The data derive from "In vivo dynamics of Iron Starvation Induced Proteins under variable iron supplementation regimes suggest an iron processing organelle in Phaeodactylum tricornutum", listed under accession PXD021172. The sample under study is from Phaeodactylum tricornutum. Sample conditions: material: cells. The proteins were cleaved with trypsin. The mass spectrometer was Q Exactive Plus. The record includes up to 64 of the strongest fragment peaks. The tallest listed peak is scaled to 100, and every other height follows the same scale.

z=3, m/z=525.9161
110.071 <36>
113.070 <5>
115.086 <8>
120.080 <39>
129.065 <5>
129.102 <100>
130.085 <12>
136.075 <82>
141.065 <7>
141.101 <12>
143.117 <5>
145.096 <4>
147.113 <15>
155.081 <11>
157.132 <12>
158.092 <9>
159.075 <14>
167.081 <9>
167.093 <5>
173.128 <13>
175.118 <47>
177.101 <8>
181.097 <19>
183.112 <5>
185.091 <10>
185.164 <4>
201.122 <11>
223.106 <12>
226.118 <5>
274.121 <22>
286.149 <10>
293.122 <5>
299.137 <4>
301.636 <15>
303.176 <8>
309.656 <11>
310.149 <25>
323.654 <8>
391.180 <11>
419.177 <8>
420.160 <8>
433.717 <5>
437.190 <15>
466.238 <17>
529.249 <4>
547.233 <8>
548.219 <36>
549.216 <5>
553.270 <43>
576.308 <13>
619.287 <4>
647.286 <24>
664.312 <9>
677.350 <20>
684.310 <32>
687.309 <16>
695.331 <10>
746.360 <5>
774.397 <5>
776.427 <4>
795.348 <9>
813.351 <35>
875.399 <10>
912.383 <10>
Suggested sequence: QGNHQVVEMSYQR - confident, 99%
Precursor error: +0.3 ppm
Cleavages seen: 8 of 12
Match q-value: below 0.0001
Protein match: Coatomer subunit alpha (PHATRDRAFT_21929, B7G4Z7)
Precursor neutral mass: 1574.726 Da
Order not fixed by the main ion series: Q1-H4, Q5-V6
Fragment assignments: 136.075 (immonium Y), 175.118 (y_1+), 553.270 (y_4+), 110.071 (immonium H), 548.219 (b_5-NH3+), 813.351 (y_6+), 684.310 (y_5+), 647.286 (b_6-NH3+), 274.121 (b_5-H2O++), 466.238 (y_3+), 687.309 (y_11-NH3++), 437.190 (b_4+), 875.399 (b_8-NH3+), 286.149 (y_2-NH3+), 795.348 (y_6-H2O+), 664.312 (b_6+), 158.092 (a_2+), 323.654 (b_6-H2O++), 547.233 (b_5-H2O+), 419.177 (b_4-H2O+), 303.176 (y_2+), 420.160 (b_4-NH3+), 746.360 (b_7-NH3+)